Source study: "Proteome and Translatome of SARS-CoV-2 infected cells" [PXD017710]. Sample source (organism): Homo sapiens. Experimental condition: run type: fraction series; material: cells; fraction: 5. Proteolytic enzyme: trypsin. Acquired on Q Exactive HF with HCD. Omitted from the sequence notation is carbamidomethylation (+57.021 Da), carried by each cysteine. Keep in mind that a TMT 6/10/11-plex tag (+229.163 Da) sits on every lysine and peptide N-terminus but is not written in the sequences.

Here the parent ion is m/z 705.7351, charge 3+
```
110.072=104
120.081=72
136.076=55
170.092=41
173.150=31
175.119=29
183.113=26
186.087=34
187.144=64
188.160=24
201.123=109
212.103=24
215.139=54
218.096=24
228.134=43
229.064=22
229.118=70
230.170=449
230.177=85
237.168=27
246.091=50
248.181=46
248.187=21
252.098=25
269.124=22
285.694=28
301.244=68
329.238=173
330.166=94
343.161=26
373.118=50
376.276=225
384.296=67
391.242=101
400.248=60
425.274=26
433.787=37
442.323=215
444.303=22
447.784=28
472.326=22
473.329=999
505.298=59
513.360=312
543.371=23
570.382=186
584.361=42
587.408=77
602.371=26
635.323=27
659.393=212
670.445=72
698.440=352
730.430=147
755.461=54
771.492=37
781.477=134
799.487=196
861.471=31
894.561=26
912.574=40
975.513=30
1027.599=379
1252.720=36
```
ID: VLAGQTLDINMAGEPK 99%
Molecular formula: C87[13C]8H161N21[15N]2O28S
Theoretical neutral mass: 2114.1811 Da
Error: +1.1 ppm
Backbone bonds with an ion: 15 of 15
Source protein: RNA-binding protein Raly (RALY, Q9UKM9)
Protein's organism: Homo sapiens
Measured neutral mass: 2114.183 Da
Order taken from the database: none
Peak annotations:
- 186.087: int(GQ)
- 187.144: int(TL-28)
- 201.123: int(LD-28)
- 215.139: int(TL)
- 218.096: int(NM-28)
- 228.134: int(IN)
- 229.118: int(LD)
- 230.170: whole tag
- 237.168: y2^2
- 246.091: int(NM)
- 301.244: a1
- 329.238: b1
- 330.166: int(TLD)
- 343.161: int(DIN)
- 376.276: y1
- 442.323: b2
- 473.329: y2
- 513.360: b3
- 570.382: b4
- 584.361: y3-18
- 602.371: y3
- 659.393: y4
- 670.445: a5
- 698.440: b5
- 730.430: y5
- 771.492: a6
- 781.477: b6-18
- 799.487: b6
- 861.471: y6
- 894.561: b7-18
- 912.574: b7
- 975.513: y7
- 1027.599: b8